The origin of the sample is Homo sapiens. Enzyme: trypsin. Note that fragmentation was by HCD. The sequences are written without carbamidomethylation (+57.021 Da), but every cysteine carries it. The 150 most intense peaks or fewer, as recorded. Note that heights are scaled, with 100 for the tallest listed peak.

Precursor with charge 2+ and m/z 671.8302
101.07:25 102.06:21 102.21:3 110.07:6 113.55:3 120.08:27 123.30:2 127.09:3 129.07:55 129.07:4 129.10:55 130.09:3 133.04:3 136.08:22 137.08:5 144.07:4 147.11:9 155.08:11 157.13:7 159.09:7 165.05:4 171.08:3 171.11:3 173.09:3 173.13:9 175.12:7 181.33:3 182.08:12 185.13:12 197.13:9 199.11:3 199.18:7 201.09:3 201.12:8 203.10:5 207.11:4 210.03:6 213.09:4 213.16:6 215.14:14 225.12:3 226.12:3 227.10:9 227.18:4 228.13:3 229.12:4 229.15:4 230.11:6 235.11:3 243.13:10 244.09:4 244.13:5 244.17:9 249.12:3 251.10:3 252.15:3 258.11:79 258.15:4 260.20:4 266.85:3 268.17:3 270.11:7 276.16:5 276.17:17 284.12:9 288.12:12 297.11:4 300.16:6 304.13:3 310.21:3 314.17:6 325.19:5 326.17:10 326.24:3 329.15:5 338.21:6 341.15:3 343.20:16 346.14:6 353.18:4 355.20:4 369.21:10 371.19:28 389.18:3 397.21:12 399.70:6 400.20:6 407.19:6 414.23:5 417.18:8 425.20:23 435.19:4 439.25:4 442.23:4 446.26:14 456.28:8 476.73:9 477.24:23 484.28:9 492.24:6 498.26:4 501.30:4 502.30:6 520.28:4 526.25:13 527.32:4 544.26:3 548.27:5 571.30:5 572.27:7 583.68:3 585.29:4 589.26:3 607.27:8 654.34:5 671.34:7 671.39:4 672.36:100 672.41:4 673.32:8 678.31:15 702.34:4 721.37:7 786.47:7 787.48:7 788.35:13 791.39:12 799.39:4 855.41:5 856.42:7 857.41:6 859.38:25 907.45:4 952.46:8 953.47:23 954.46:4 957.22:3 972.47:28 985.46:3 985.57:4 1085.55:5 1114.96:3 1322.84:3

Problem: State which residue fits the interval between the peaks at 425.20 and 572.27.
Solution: Observed 147.07, residue mass 147.07, matched to phenylalanine (F).

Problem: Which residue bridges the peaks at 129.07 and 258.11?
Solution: Difference 129.04, in line with glutamate (E) (residue mass 129.04).

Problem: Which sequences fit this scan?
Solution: GAEILADTFKDY
Posterior probability: 99%

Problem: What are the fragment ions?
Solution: 101.07 (a2); 102.06 (Imm-E); 120.08 (Imm-F); 129.07 (b2); 136.08 (Imm-Y); 137.08 (Imm-Y isotope); 182.08 (y1); 230.11 (a3); 258.11 (b3); 270.11 (internal ADT-H2O); 288.12 (internal ADT); 297.11 (y2); 300.16 (internal LAD); 314.17 (internal AEI); 343.20 (a4); 353.18 (b4-H2O); 371.19 (b4); 407.19 (y3-H2O); 425.20 (y3); 435.19 (internal ADTF); 456.28 (a5); 484.28 (b5); 492.24 (internal DTFK); 572.27 (y4); 788.35 (y6); 859.38 (y7); 972.47 (y8); 1085.55 (y9)

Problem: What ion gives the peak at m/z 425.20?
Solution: That peak, m/z 425.20, is y3: the last 3 residues (KDY), charge 1+.

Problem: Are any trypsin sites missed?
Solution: 1 missed, following K10.

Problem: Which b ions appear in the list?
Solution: b2, b3, b4 and b5.

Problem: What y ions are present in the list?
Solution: y1, y2, y3, y4, y6, y7, y8 and y9.